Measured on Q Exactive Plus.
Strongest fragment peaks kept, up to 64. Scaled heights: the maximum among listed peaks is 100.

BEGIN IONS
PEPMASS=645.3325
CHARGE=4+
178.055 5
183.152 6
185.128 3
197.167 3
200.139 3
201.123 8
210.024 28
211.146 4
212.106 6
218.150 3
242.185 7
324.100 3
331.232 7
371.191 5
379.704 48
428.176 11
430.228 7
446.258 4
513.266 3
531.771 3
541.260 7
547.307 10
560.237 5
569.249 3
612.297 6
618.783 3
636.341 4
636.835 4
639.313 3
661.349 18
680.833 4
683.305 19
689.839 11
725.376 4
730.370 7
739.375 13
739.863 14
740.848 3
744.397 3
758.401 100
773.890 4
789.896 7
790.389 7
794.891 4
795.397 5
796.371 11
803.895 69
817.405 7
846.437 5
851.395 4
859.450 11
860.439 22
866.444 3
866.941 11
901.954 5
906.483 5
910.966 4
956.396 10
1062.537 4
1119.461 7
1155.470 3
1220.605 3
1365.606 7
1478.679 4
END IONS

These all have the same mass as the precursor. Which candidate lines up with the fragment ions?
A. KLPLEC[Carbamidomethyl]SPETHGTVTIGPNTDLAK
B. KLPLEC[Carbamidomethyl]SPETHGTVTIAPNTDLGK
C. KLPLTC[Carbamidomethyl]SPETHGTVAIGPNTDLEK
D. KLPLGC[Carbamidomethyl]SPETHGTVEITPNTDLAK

Best fit: D
Count of matched b and y ions: 11 for A, 5 for B, 3 for C and 18 for D.

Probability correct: 0.99
Peaks accounted for: 183.152 is int(LP-CO); 185.128 is int(LA); 200.139 is y2-H2O; 201.123 is y2-NH3; 211.146 is int(LP); 212.106 is int(PN); 218.150 is y2; 242.185 is b2; 331.232 is y3; 371.191 is y7-NH3^2; 379.704 is y7^2; 428.176 is int(PNTD); 430.228 is y8^2; 446.258 is y4; 541.260 is int(PNTDL); 547.307 is y5; 612.297 is int(PNTDLA); 639.313 is b12^2; 661.349 is y6; 680.833 is b13-H2O^2; 689.839 is b13^2; 730.370 is b14-H2O^2; 739.375 is b14^2; 758.401 is y7; 794.891 is b15-H2O^2; 795.397 is b15-H2O^2 iso1; 803.895 is b15^2; 817.405 is y23^3; 859.450 is y8; 860.439 is b16^2; 901.954 is b17-H2O^2; 910.966 is b17^2; 1220.605 is b11